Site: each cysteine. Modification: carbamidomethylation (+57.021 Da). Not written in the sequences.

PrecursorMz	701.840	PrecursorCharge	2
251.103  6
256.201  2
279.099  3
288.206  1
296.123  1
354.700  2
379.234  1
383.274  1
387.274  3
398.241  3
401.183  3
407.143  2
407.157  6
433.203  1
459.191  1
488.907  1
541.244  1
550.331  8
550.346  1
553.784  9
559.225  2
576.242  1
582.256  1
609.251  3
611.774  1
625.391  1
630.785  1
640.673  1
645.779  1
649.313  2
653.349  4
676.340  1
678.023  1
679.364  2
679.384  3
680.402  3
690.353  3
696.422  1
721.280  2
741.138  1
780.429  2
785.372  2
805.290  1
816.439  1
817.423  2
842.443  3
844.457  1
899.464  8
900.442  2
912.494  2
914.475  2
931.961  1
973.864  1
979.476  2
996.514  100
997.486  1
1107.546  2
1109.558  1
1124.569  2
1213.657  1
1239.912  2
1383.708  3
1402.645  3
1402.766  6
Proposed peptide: DYQPGYEYVLR
Match confidence: 99%
Mods: none
Elemental formula: C65H91N15O20
Monoisotopic mass: 1401.6565 Da
Intensity explained: 63%
Backbone bonds with an ion: 8 of 10
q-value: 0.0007
From protein: DUF4377 domain-containing protein (D1632_13640, A0A3M7LC77)
Organism: Chryseobacterium nematophagum
Measured neutral mass: 1401.665 Da
Termini: one end was not made by the enzyme
Annotation: 996.514 (y8); 553.784 (y9-H2O(2+)); 899.464 (y7); 550.331 (y4); 407.157 (b3); 251.103 (a2); 279.099 (b2); 679.384 (y5); 842.443 (y6); 387.274 (y3); 1124.569 (y9); 1107.546 (y9-NH3); 979.476 (y8-NH3); 288.206 (y2)

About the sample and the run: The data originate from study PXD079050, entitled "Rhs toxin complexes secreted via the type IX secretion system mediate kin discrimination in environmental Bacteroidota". The sample was taken from Chryseobacterium nematophagum. Conditions of this sample: material: culture supernatant (secreted proteins); genotype: wild type; time: overnight culture; extract: TCA precipitation. The peptides come from proteins digested with trypsin. The data come from timsTOF HT.